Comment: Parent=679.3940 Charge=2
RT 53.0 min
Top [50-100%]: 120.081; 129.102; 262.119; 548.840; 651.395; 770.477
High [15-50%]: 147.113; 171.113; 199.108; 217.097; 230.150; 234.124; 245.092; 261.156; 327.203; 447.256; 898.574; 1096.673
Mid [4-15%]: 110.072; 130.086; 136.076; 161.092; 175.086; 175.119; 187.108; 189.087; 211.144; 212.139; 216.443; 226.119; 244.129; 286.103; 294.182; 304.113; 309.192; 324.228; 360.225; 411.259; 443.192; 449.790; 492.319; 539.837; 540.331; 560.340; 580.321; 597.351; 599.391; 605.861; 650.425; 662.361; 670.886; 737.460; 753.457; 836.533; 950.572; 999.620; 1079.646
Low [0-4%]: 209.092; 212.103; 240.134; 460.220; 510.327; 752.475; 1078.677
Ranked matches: {"FNPTKPLLSVNK": "secure"}
Modifications: none
Theoretical neutral mass: 1356.7765 Da
Mass error: -2.3 ppm
Explained intensity: 80%
Cleavages seen: 10 of 11
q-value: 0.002
Neutral mass: 1356.773 Da
Ions assigned: 120.081 [immonium F], 129.102 [y1-H2O], 130.086 [y1-NH3], 147.113 [y1], 171.113 [internal PT-CO], 187.108 [internal SV], 199.108 [internal PT], 211.144 [internal PL], 212.103 [internal NP], 212.139 [internal TK-H2O], 230.150 [internal TK], 234.124 [a2], 244.129 [y2-NH3], 245.092 [b2-NH3], 261.156 [y2], 262.119 [b2], 309.192 [internal PTK-H2O], 324.228 [internal PLL], 327.203 [internal PTK], 360.225 [y3], 411.259 [internal PLLS], 443.192 [b4-NH3], 447.256 [y4], 449.790 [y8++], 460.220 [b4], 510.327 [internal PLLSV], 539.837 [y10-H2O++], 540.331 [y10-NH3++], 548.840 [y10++], 560.340 [y5], 597.351 [y11-NH3++], 605.861 [y11++], 650.425 [internal PTKPLL], 670.886 [precursor-NH3++], 753.457 [y7-NH3], 770.477 [y7], 898.574 [y8], 999.620 [y9], 1096.673 [y10]

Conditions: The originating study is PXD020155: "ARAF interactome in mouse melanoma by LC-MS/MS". Species of origin: Mus musculus. The sample: strain: NRAS-mutated mouse melanoma cells; material: cultured melanoma cells; medium: HAM F-12 with 10% fetal bovine serum; extract: anti-ARAF immunoprecipitation, on-bead tryptic digest. The digesting enzyme was trypsin. MS/MS on Q Exactive HF-X, fragmentation by HCD.